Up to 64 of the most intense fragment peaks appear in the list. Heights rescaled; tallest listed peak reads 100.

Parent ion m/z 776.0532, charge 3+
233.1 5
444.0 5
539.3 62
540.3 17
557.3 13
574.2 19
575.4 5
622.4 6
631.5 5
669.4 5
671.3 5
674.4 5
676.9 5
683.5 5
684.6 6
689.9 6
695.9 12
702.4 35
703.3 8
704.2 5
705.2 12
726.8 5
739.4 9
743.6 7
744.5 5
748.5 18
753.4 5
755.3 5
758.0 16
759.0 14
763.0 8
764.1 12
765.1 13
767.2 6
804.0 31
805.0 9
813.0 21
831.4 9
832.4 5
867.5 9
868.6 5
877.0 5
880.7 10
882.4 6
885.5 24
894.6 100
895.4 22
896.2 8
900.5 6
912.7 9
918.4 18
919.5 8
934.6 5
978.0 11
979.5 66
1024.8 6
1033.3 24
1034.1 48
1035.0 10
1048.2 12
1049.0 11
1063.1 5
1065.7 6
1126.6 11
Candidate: M[Oxidation]IPTKPM[Oxidation]TVETFSEYPPLGR [almost certain]
Chemical formula: C104H164N24O32S2
Theoretical neutral mass: 2325.1385 Da
Precursor mass error: -0.3 ppm
Matched intensity: 50%
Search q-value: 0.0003
Neutral mass: 2325.138 Da
Order not fixed by the main ion series: M1-I2, P3-T11, S13-E14, P16-L18, G19-R20
Explained peaks: y5+ = 539.3, y6+ = 702.4, y8+ = 918.4, y9+ = 1065.7, y18++ = 1033.3, b11++ = 631.5, b12++ = 705.2, b15++ = 894.6, b18++ = 1048.2, y8-H2O+ = 900.5, b12-H2O++ = 695.9, b14-H2O++ = 804.0, b15-H2O++ = 885.5, a2+ = 233.1, b13-H2O++ or y13-H2O++ = 739.4, y13++ or b13++ = 748.5, b14++ or y14-H2O++ = 813.0, y7+ or b7+ = 831.4, y5+ M+1 = 540.3, y6+ M+1 = 703.3, y8+ M+1 = 919.5

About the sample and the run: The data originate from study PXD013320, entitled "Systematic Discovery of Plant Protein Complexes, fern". Sampled organism(s): Ceratopteris richardii. Experimental condition: run type: fraction series; material: frond extract; extract: native extract, size exclusion chromatography. Digestion: trypsin. Instrument: Orbitrap Fusion. Fragments were measured at unit resolution, so match them within 0.5 m/z.